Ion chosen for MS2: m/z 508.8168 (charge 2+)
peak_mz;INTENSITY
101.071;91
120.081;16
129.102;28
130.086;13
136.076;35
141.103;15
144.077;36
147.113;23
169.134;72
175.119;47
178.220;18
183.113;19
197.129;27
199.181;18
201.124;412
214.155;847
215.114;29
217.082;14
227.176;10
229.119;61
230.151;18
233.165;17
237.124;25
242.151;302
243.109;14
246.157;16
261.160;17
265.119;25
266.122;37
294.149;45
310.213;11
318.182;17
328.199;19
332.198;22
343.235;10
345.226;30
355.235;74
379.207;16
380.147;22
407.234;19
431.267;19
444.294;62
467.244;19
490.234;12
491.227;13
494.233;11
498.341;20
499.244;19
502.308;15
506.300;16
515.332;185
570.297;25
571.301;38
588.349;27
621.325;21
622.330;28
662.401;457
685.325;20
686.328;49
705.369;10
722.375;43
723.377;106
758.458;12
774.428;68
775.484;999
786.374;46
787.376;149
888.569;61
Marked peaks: 175.119 is y1 | 246.157 is y2 | 345.226 is y3 | 444.294 is y4 | 515.332 is y5 | 662.401 is y6 | 775.484 is y7 | 888.569 is y8 | 242.151 is b2 | 355.235 is b3 | 502.308 is b4 | 328.199 is y3-17 | 758.458 is y7-17 | 101.071 is a1 | 214.155 is a2 | 199.181 is internal IL-28 | 227.176 is internal IL | 233.165 is internal LF-28 | 261.160 is internal LF | 318.182 is internal FAV | 332.198 is internal LFA | 431.267 is internal LFAV | 120.081 is imm. F
Suggested sequence: [+57.0215]-AILFAVVAR (prob. 0.85); something else (prob. 0.15)
PTMs: carbamidomethylation on the N-terminus; Bonds covered: 8 of 8; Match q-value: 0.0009; From protein: Vesicle-associated membrane protein 7 (VAMP7, P51809); Position in protein: 2-10

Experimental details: The analysed material came from Homo sapiens. Recorded for this sample: strain: HEK-293T; material: cells; genotype: Flag empty vector; treatment: anti-Flag immunoprecipitation; time: 48 h after transfection; extract: Flag M2-agarose pull-down, SDS-PAGE. Digestion was done with trypsin. Spectra from Orbitrap Fusion Lumos, fragmentation method HCD.